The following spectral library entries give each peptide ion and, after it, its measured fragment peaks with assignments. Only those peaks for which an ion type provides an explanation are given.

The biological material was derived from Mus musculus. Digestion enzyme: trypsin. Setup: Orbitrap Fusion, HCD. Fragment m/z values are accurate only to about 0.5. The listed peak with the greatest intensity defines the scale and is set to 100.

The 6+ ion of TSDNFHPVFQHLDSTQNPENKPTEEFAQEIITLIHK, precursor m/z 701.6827
120.22:31.1 [imm F]
129.11:34.1 [y1-H2O]
161.07:34.7 [a2]
189.08:27.8 [b2]
199.18:21.2 [y3++]
266.14:30.8 [y2-H2O]
284.16:63.6 [y2]
397.27:26.3 [y3]
419.44:20.3 [y7++]
510.34:30.8 [y4]
565.21:13.1 [b5]
611.45:84.4 [y5]
612.41:34.3 [y5 M+1]
724.49:100.0 [y6]
725.52:53.1 [y6 M+1]
769.95:33.3 [b13++]
837.54:70.9 [y7]
838.57:28.1 [y7 M+1]
863.81:29.5 [b15++]
965.29:36.7 [b25+++]
965.90:42.9 [y25+++]
966.63:51.8 [y8]
985.18:80.4 [b17++]
1038.09:23.9 [b27+++]
1094.63:18.1 [y9]
1173.53:11.6 [b10]
Estimated confidence: 99%

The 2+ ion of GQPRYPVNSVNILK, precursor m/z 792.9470
129.14:88.7 [y1-H2O]
147.12:65.0 [y1]
186.10:41.6 [b2]
242.16:43.1 [y2-H2O]
260.17:82.5 [y2]
373.26:25.9 [y3]
487.33:34.3 [y4]
500.42:47.4 [b9++]
549.81:40.0 [b10++]
602.39:23.7 [b5]
606.92:100.0 [b11++]
663.59:79.0 [b12++]
699.42:19.5 [b6]
700.59:49.5 [y12++]
912.57:45.8 [b8]
913.57:23.7 [b8 M+1]
983.59:21.2 [y9]
999.61:24.7 [b9]
1070.56:23.5 [a10]
1098.62:56.4 [b10]
1099.52:27.1 [b10 M+1]
1212.59:87.2 [b11]
1213.64:50.2 [b11 M+1]
1325.70:54.6 [b12]
1326.70:39.0 [b12 M+1]
1438.76:23.5 [b13]
1439.80:22.6 [b13 M+1]
Estimated confidence: 99%

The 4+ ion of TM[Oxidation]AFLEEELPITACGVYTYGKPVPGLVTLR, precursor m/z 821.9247
136.14:10.0 [imm Y]
175.10:6.3 [y1]
249.14:5.2 [b2]
302.21:5.9 [b3-H2O]
320.22:4.9 [b3]
378.38:5.8 [y7++]
449.33:4.8 [b4-H2O]
467.24:6.5 [b4]
562.38:6.7 [b5-H2O]
580.31:9.1 [b5]
589.27:5.8 [b10++]
709.37:10.8 [b6]
755.52:19.8 [y7]
782.65:21.7 [y14++]
838.38:12.4 [b7]
860.71:18.0 [y16++]
912.19:29.8 [y17++]
947.80:35.0 [y18++]
951.62:44.0 [y9]
967.39:30.0 [b8]
998.31:83.3 [y19++]
1054.83:19.9 [y20++]
1080.54:17.9 [b9]
1081.57:13.2 [b9 M+1]
1103.39:100.0 [y21++ or b20++]
1136.71:8.7 [y11]
1137.65:6.8 [y11 M+1]
1299.70:6.0 [y12]
Estimated confidence: 90%

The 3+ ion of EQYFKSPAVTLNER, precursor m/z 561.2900
136.10:24.5 [imm Y]
175.06:13.5 [y1]
240.11:19.5 [b2-H2O]
258.11:13.4 [b2]
316.74:7.2 [y5++]
401.26:7.1 [y3-NH3]
403.21:20.5 [b3-H2O]
418.16:42.4 [y3]
419.13:9.0 [y3 M+1]
431.73:5.3 [b7-H2O++]
531.31:44.4 [y4]
532.36:18.7 [y4 M+1]
558.03:11.9 [y10++]
631.36:5.2 [y11++]
632.32:100.0 [y5]
633.34:33.7 [y5 M+1]
713.13:14.3 [y12++]
731.41:33.0 [y6]
732.46:12.7 [y6 M+1]
765.39:16.8 [b6-H2O]
802.46:10.8 [y7]
803.48:6.1 [y7 M+1]
899.49:25.1 [y8]
900.49:11.6 [y8 M+1]
933.45:21.7 [b8-H2O]
934.45:10.5 [b8-H2O M+1]
951.42:9.9 [b8]
986.55:15.5 [y9]
1032.49:3.1 [b9-H2O]
1033.55:3.5 [b9-NH3]
1034.39:1.7 [b9-NH3 M+1]
1050.52:1.7 [b9]
1114.63:3.9 [y10]
Estimated confidence: 99%